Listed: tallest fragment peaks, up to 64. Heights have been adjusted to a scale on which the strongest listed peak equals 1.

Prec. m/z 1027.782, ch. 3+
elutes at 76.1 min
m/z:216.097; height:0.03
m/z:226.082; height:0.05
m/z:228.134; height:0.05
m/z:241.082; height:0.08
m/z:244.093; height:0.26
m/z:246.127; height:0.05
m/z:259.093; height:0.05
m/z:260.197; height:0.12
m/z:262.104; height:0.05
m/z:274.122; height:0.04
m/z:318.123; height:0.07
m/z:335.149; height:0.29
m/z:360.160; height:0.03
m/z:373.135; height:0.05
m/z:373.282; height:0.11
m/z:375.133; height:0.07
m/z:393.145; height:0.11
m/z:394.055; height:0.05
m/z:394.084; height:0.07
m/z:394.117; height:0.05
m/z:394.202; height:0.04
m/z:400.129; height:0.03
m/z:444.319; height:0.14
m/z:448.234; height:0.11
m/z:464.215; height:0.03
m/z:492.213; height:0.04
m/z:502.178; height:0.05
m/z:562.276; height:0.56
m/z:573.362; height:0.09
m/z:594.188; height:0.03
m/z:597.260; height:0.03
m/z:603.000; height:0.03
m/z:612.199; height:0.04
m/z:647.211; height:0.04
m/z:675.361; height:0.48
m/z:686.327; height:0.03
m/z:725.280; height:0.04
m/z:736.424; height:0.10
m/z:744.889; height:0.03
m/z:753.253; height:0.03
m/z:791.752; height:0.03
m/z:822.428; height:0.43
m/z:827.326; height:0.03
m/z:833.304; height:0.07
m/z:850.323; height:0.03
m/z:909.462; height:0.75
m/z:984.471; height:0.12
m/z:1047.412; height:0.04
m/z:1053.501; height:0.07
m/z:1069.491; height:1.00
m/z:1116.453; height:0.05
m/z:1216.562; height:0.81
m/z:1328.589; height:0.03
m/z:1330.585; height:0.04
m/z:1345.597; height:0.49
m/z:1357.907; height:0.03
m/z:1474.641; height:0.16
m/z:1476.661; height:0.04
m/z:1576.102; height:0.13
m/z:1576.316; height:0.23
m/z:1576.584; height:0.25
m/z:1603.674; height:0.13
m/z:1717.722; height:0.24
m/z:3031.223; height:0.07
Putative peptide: SSSMVDNEQC(+57.02)IINEEEFC(+57.02)SFLNIC(+57.02)R
Reliability: 90%
Modified residues: carbamidomethylation on C10, carbamidomethylation on C18 and carbamidomethylation on C24 | Elemental formula: C126H197N35O47S4 | Share of listed intensity explained: 74% | Cleavages seen: 16 of 24 | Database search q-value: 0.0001 | From protein: dihydropyrimidinase (A0A3Q0KI64) | Residues: 166-190 | Species: Schistosoma mansoni | Precursor neutral mass: 3080.324 Da | Residues the ladder does not order: D6-E8, Q9-I12, C24-R25
Matched peaks:
- internal-IN, 228.13
- internal-EE-18, 241.08
- b3-18, 244.09
- internal-C(+57.02)I-28, 246.13
- internal-EE, 259.09
- b3, 262.10
- internal-C(+57.02)I, 274.12
- y2-17, 318.12
- y2, 335.15
- internal-NEE, 373.14
- b4-18, 375.13
- b4, 393.15
- y3, 448.23
- a5, 464.22
- b5, 492.21
- internal-NEEE, 502.18
- y4, 562.28
- y5, 675.36
- y6, 822.43
- b8-17, 833.30
- b8, 850.32
- y7, 909.46
- y8, 1069.49
- y9, 1216.56
- y10-17, 1328.59
- y10, 1345.60
- y11, 1474.64
- y12, 1603.67
- y13, 1717.72

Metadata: This sample is of Schistosoma mansoni origin. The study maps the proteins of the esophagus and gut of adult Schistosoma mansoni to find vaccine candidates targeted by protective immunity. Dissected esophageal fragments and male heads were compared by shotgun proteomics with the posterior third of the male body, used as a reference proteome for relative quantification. Conditions of this sample: material: esophageal fragment; time: adult, 45 days after mouse infection. Digest: trypsin.